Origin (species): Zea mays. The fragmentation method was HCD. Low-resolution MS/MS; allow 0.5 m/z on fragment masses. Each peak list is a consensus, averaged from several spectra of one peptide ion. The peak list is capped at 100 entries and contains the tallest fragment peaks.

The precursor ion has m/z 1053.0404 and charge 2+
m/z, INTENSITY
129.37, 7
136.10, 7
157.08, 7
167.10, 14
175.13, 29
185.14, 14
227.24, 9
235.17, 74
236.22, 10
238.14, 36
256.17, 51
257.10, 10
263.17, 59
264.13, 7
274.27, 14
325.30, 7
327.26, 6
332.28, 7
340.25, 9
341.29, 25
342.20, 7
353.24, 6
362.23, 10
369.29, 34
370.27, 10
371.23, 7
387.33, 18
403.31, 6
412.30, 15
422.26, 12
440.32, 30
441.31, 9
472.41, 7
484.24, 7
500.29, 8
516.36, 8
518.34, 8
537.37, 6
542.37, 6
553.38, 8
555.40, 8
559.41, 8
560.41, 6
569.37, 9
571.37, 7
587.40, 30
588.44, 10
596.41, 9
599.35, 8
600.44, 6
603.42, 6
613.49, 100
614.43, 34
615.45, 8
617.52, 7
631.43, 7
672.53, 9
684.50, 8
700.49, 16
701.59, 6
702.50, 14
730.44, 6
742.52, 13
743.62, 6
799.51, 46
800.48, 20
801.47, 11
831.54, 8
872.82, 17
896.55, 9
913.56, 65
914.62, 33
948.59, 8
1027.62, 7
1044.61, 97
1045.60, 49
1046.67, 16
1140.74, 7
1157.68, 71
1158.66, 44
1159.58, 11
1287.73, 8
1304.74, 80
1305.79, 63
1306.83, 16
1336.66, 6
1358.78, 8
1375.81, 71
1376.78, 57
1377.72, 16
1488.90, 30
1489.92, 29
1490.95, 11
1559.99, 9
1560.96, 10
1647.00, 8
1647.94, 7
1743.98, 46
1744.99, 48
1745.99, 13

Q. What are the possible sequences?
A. DFVPSALAFLMNGEPEIVR - 99%

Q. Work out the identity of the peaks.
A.
  175.13 y1+
  235.17 a2+
  256.17 y2-H2O+
  263.17 b2+
  274.27 y2+
  362.23 b3+
  369.29 y3-H2O+
  387.33 y3+
  516.36 y4+
  518.34 a5+
  596.41 y5-NH3+
  599.35 b6-H2O+
  613.49 y5+
  614.43 y5+ isotope
  617.52 b6+
  702.50 a7+
  730.44 b7+
  742.52 y6+
  743.62 y6+ isotope
  799.51 y7+
  800.48 y7+ isotope
  801.47 b8+
  872.82 y16++
  896.55 y8-NH3+
  913.56 y8+
  914.62 y8+ isotope
  948.59 b9+
  1027.62 y9-NH3+
  1044.61 y9+
  1045.60 y9+ isotope
  1140.74 y10-NH3+
  1157.68 y10+
  1158.66 y10+ isotope
  1287.73 y11-NH3+
  1304.74 y11+
  1305.79 y11+ isotope
  1358.78 y12-NH3+
  1375.81 y12+
  1376.78 y12+ isotope
  1488.90 y13+
  1489.92 y13+ isotope
  1559.99 y14+
  1560.96 y14+ isotope
  1647.00 y15+
  1647.94 y15+ isotope
  1743.98 y16+
  1744.99 y16+ isotope